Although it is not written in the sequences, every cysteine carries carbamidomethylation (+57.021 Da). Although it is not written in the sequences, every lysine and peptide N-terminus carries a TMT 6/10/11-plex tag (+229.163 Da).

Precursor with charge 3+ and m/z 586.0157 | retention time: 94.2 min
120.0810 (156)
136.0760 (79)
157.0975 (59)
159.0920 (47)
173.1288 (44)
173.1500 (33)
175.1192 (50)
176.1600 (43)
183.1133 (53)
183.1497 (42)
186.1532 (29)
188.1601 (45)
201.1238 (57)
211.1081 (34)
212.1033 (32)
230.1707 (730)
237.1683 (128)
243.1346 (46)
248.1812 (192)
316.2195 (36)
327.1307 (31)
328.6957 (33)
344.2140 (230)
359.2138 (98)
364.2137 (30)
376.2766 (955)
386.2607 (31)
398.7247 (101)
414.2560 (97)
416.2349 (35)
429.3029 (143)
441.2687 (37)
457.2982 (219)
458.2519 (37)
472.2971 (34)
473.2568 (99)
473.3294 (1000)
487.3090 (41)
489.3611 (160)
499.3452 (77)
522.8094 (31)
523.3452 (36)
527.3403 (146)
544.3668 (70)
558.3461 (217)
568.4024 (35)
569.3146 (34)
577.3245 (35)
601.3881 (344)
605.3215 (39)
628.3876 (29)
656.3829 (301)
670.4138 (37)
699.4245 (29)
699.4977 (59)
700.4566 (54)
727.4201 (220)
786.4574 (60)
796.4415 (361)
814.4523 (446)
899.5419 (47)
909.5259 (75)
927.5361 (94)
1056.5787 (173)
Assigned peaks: y1 +K (376.28), y2 +P (473.33), y2++ (237.17), y3 +A (544.37), y4 +G (601.39), y5 +V (700.46), b2 +PS (414.26), b3 +L (527.34), b4 +E (656.38), b5 +A (727.42), b6 +S (814.45), b7 +L (927.54), b8 +E (1056.58), b6-H2O (796.44), b7-H2O (909.53), a2 (386.26), a3 (499.35), a4 (628.39), a5 (699.42), a6 (786.46), a7 (899.54), internal VG (157.10), internal SL-CO (173.13), internal SL-H2O (183.11), internal SL (201.12), internal LE (243.13), whole tag (230.17)
Candidate: PSLEASLEVGAPK, 0.99
Mods: only the fixed ones | Source protein: AHNAK nucleoprotein 2 (Ahnak2, A0A7N9VR94) | Protein's organism: Mus musculus | Precursor neutral mass: 1755.025 Da

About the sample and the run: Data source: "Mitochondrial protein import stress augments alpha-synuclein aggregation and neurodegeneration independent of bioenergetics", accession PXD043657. The sample under study is from Mus musculus. The protease used was trypsin. The mass spectrometer used for acquisition was Orbitrap Fusion Lumos.